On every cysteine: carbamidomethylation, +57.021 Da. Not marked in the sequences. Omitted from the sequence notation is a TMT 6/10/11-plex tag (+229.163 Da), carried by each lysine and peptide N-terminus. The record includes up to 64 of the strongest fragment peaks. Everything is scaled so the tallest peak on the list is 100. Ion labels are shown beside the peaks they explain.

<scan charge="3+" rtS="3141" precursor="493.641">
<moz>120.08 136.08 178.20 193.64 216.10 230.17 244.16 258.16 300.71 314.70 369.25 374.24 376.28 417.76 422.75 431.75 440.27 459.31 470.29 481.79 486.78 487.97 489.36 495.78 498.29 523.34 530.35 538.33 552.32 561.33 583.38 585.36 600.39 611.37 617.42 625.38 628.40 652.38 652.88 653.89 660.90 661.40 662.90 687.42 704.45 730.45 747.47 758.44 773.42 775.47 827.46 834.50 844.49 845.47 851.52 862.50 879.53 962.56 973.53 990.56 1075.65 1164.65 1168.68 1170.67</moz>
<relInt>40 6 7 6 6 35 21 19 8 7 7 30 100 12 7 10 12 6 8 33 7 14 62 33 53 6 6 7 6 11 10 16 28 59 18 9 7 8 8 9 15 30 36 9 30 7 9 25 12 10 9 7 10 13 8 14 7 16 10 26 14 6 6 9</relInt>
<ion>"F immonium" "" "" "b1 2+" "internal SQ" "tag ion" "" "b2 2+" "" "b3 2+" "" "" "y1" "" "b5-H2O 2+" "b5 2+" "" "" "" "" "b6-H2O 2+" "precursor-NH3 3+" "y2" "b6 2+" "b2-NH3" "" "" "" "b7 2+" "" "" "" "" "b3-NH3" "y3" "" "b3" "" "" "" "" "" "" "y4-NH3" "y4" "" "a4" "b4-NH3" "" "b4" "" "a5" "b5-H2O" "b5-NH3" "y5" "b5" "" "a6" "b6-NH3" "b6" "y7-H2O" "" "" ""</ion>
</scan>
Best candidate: RELFSQIK [0.99]
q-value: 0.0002 | Protein match: Thiol S-methyltransferase TMT1B (Tmt1b, Q9DD20) | Species: Mus musculus | Observed mass: 1477.901 Da

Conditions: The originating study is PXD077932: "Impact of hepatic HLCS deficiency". Source organism: Mus musculus. Protein cleavage by trypsin. Fragment spectra were generated by HCD and measured on Orbitrap Fusion Lumos.